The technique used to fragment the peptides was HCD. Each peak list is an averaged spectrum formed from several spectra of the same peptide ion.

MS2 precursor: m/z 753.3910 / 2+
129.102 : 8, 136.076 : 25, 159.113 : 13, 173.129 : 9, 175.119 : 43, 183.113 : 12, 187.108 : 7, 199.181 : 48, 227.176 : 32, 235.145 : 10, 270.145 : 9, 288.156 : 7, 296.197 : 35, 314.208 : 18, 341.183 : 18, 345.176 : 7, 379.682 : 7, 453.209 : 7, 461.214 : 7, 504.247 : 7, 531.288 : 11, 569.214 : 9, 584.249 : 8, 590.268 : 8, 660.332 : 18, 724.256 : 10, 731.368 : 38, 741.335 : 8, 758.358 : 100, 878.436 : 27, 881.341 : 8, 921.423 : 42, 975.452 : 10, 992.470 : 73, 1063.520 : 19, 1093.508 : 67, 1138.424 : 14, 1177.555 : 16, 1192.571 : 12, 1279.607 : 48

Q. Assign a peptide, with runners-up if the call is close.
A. ILSVTAYPAHYDR [confident, 99%]

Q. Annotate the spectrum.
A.
136.08,imm. Y
159.11,internal SV-28
175.12,y1
187.11,internal SV
199.18,a2
227.18,b2
270.15,internal SVT-18
288.16,internal SVT
296.20,b3-18
314.21,b3
379.68,y6^2
453.21,y3
461.21,y7^2
584.25,internal PAHYD
590.27,y4
741.34,y6-17
758.36,y6
921.42,y7
1093.51,y9
1192.57,y10
1279.61,y11

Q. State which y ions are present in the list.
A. y1, y3, y4, y6, y7, y9, y10 and y11.